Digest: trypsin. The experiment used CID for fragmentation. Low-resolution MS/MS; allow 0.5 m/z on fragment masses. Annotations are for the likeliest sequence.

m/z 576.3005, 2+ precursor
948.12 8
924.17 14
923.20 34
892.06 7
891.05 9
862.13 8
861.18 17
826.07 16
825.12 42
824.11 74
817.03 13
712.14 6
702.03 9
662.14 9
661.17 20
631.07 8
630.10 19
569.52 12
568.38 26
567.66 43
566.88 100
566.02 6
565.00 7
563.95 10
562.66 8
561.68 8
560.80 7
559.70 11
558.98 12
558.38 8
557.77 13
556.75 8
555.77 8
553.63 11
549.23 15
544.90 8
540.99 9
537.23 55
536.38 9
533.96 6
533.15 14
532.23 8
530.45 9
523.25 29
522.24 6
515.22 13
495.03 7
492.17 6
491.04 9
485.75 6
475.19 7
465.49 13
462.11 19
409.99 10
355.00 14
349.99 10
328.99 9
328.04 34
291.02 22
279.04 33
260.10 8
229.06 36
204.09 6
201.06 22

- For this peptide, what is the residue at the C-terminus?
  Lysine, K.

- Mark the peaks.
  204.09 → y2+
291.02 → y3+
533.15 → y5+
661.17 → y6+
824.11 → y7+
923.20 → y8+
462.11 → y8++
229.06 → b2+
328.04 → b3+
491.04 → b4+
861.18 → b7+
515.22 → y5-H2O+
201.06 → a2+
566.88 → precursor-H2O++
533.96 → y5+ isotope
662.14 → y6+ isotope
825.12 → y7+ isotope
862.13 → b7+ isotope
924.17 → y8+ isotope

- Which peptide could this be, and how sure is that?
  DLVYQEISGK, probability 0.99